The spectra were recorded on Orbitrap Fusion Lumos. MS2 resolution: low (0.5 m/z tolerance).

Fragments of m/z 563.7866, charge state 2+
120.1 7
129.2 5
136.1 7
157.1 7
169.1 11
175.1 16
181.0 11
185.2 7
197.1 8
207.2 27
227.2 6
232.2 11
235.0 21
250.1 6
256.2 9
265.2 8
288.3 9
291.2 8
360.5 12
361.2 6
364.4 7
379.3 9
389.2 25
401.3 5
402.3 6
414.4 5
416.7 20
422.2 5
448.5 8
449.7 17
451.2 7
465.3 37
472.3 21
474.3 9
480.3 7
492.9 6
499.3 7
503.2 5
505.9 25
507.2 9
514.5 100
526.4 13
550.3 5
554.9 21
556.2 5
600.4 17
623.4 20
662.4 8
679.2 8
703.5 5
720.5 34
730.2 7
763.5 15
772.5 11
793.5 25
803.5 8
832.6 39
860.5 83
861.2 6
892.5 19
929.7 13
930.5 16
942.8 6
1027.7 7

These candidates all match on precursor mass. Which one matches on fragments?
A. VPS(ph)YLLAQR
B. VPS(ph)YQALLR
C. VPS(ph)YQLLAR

B fits best.

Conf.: 99%
Explained peaks:
136.1: Imm-Y
157.1: y1-H2O
169.1: a2
175.1: y1
197.1: b2
288.3: y2
401.3: y3
465.3: y8-H3PO4++
472.3: y4
554.9: precursor-H2O++
600.4: y5
763.5: y6
832.6: y7-H3PO4
930.5: y7